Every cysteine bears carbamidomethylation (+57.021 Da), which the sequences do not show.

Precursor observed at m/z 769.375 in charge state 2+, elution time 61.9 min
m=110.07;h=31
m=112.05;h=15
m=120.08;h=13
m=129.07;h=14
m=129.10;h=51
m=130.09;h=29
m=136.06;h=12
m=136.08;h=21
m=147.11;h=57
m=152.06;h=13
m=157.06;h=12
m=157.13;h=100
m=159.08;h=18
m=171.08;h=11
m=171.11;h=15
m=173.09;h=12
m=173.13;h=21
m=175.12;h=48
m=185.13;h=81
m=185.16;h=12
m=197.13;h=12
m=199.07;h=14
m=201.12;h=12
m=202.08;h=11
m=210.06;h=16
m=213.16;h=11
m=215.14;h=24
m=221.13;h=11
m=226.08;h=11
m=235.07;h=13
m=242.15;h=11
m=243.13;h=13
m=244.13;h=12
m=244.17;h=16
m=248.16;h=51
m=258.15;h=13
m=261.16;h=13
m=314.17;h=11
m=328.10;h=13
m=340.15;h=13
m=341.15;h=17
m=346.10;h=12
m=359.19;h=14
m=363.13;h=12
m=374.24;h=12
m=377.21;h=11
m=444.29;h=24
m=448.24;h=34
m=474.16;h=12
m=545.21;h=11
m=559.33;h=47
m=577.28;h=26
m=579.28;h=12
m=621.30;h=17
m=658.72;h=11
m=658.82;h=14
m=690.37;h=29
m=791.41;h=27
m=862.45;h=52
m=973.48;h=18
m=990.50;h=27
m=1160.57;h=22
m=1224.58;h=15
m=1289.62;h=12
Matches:
#1 ALESM[+15.9949]QATLEAETK	0.99
Mods: oxidation on M5; Formula: C63H108N16O26S; Explained intensity: 53%; Bond coverage: 11 of 13; Taxon: Caenorhabditis elegans; Precursor neutral mass: 1536.735 Da
Annotation:
- a2, 157.13
- b2, 185.13
- y1, 147.11
- y8, 862.45
- y1-H2O, 129.10
- y2, 248.16
- y4, 448.24
- y6, 690.37
- y1-NH3, 130.09
- y9, 990.50
- y7, 791.41
- y5, 577.28
- internal TL, 215.14
- y9-NH3, 973.48
- y11, 1224.58
- y3-H2O, 359.19
- internal LE, 243.13
- internal SM[+15.9949], 235.07
- internal AT, 173.09
- internal SM[+15.9949]Q, 363.13
- y12-CH4SO, 1289.62
- internal TL-H2O, 197.13
- b3, 314.17
- y3, 377.21

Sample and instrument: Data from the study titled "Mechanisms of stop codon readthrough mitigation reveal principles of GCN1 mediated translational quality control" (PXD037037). Species in the dataset: Caenorhabditis elegans and Homo sapiens. The peptides result from digestion with trypsin. Peptides were fragmented with HCD and the spectra were recorded on Q Exactive HF.